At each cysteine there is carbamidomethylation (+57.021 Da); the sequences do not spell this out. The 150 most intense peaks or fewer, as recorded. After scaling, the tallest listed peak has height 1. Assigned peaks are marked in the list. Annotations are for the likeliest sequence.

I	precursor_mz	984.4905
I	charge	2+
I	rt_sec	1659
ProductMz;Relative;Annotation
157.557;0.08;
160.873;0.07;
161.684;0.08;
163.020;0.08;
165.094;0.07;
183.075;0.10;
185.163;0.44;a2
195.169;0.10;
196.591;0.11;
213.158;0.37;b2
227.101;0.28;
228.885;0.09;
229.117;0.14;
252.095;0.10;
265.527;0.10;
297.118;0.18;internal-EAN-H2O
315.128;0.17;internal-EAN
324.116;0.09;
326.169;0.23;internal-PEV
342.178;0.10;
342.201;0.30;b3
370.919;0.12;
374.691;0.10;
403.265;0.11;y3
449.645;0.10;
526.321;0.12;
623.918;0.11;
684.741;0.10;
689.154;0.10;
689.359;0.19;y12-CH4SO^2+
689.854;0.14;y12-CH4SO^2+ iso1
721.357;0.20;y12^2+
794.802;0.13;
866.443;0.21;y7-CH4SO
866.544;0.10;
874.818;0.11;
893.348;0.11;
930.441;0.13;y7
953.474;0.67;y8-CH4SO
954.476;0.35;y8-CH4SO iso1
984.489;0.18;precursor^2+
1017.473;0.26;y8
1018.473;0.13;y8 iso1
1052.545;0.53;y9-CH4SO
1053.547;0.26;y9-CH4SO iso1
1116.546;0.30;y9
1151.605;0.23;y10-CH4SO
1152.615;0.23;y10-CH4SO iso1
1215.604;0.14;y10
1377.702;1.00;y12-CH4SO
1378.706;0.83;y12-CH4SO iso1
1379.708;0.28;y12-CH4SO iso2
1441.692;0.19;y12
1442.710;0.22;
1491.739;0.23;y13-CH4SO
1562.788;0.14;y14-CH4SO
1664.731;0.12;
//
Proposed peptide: IVEANPEVVSHNM(+15.99)ETVR(+28.03)
How sure: 0.80
Precursor neutral mass: 1966.966 Da

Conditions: Organism of origin: Flavobacterium johnsoniae UW101. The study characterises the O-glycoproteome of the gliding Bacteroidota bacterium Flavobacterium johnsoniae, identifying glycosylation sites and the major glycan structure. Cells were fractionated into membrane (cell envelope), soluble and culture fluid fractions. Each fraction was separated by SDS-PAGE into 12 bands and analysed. The sample: strain: UW101; material: soluble fraction; extract: SDS-PAGE gel bands, trypsin digest. Cleavage enzyme: trypsin. The instrument in this experiment was Orbitrap Fusion Lumos.